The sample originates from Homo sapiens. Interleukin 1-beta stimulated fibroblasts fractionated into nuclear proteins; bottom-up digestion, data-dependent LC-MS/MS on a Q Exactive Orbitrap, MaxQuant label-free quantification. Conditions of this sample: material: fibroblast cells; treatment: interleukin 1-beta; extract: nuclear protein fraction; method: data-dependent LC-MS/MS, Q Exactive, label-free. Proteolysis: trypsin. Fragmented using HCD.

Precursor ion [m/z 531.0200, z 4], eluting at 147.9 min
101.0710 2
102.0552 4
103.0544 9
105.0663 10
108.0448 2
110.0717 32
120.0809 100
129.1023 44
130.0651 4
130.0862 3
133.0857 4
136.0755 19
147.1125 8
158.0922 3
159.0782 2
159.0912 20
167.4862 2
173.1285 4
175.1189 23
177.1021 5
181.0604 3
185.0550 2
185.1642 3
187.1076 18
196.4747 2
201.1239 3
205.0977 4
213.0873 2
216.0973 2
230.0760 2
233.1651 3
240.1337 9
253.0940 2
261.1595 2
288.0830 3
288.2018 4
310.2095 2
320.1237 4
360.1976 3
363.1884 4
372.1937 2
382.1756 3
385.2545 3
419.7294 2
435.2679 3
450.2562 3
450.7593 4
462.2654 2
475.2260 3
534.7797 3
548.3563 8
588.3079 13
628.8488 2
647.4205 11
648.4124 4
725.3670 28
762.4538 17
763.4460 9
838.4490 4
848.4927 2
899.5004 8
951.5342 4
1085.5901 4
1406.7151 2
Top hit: SQEKYNDGLWHDVIFIR with an M+1 precursor [0.90]
Molecular formula: C97H142N26O28
Intensity explained: 53%
Backbone bonds with an ion: 9 of 16
Source protein: Laminin subunit alpha-4 (LAMA4, Q16363)
Peaks accounted for: Imm-Q = 101.0710; Imm-E = 102.0552; Imm-H = 110.0717; Imm-F = 120.0809; Imm-Y = 136.0755; y1-NH3 = 158.0922; Imm-W = 159.0912; y1 = 175.1189; b2 = 216.0973; internal ND = 230.0760; internal IF-CO = 233.1651; internal HD = 253.0940; internal IF = 261.1595; y2 = 288.2018; y3 = 435.2679; y7++ = 450.2562; y7++ isotope = 450.7593; y8-NH3++ = 534.7797; y4 = 548.3563; y5 = 647.4205; y6 = 762.4538; y7 = 899.5004; y8 = 1085.5901